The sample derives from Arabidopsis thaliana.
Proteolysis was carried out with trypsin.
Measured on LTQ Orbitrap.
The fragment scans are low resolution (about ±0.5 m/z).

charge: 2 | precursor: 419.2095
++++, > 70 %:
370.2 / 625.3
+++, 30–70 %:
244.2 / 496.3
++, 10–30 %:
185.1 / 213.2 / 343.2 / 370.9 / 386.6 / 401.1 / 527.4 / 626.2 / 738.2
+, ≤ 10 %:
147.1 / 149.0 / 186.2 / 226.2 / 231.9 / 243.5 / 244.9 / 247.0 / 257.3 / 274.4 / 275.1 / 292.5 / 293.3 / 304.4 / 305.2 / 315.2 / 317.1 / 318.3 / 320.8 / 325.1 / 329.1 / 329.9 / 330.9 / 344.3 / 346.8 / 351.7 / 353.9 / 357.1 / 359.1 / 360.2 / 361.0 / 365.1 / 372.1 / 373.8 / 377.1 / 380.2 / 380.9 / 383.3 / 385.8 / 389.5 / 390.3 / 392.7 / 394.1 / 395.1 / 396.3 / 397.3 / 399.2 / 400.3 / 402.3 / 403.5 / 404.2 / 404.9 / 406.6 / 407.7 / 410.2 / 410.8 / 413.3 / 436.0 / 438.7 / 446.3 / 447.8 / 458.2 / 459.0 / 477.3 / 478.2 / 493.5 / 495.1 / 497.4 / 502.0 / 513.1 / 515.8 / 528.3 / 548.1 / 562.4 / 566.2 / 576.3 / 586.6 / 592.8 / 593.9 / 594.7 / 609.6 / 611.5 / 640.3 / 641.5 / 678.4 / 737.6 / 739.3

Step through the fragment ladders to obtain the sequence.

The precursor has m/z 419.2095 and charge 2+, which gives a neutral mass of 836.404 Da.

The y ladder begins at 19.018 (water plus a proton) and is read from the C-terminus:
y1 147.1: +128.1 = K/Q
y2 244.2: +97.1 = P
y3 343.2: +99.0 = V
y4 458.2: +115.0 = D
y ion 625.3: +167.1 = a gap, left open
y ion 738.2: +112.9 = L/I
Last y ion to whole peptide (MH+): 99.2 = V

b ladder as read from the N-terminus, with a proton (1.007) as the base:
b2 213.2: +212.2 = possibly D + P, or L/I + V
b ion 380.2: +167.0 = a gap, left open
b ion 495.1: +114.9 = D
MH+ less water exceeds the last b ion by 324.3, corresponding to a gap, left open

Result: VL{167.0}DVP(K/Q), incomplete where a mass is shown. Each L may be isoleucine.

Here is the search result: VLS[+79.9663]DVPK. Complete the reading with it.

167.0 = S[+79.9663] (calculated 166.998)
Total: 836.404 Da calculated, 836.404 Da from the precursor.

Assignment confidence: probable, 95%
Peak labels: 147.1 y1 | 185.1 a2 | 213.2 b2 | 244.2 y2 | 343.2 y3 | 370.2 prec-H3PO4++ | 380.2 b3 | 410.2 prec-H2O++ | 458.2 y4 | 459.0 y4 M+1 | 495.1 b4 | 496.3 b5-H3PO4 | 497.4 b5-H3PO4 M+1 | 527.4 y5-H3PO4 | 528.3 y5-H3PO4 M+1 | 625.3 y5 | 626.2 y5 M+1 | 640.3 y6-H3PO4 | 641.5 y6-H3PO4 M+1 | 738.2 y6 | 739.3 y6 M+1